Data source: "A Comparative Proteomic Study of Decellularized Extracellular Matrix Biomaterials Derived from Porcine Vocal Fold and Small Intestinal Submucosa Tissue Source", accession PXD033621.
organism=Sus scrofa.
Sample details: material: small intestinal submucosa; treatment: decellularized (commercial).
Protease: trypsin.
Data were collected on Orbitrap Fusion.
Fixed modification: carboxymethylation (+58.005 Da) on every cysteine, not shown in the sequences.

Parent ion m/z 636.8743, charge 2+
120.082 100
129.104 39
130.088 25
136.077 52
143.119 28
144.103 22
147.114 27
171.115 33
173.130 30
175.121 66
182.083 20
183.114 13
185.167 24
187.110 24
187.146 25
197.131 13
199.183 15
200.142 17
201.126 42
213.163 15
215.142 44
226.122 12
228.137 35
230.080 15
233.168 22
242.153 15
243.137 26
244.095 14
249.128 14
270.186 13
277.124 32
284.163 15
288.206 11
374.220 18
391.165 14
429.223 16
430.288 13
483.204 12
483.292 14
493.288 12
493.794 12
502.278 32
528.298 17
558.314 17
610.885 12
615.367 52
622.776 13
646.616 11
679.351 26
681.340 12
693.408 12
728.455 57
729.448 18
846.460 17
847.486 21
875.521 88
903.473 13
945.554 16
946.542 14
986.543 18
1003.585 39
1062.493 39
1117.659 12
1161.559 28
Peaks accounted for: {"175.121": "y1 +R", "374.220": "y4 +AGA", "502.278": "y5 +Q", "615.367": "y6 +L", "728.455": "y7 +L", "875.521": "y8 +F", "1003.585": "y9 +Q", "171.115": "b2 +GL", "270.186": "b3 +V", "986.543": "y9-NH3", "528.298": "b5-NH3", "143.119": "a2", "120.082": "imm F"}
Sequence: GLVQFLLQAGAR (0.99)
Molecular formula: C58H97N17O15
Theoretical neutral mass: 1271.7350 Da
Precursor mass error: -0.8 ppm
Share of listed intensity explained: 35%
Bond coverage: 8 of 11
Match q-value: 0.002
Precursor neutral mass: 1271.734 Da
Order not fixed by the main ion series: G1-L2, A9-A11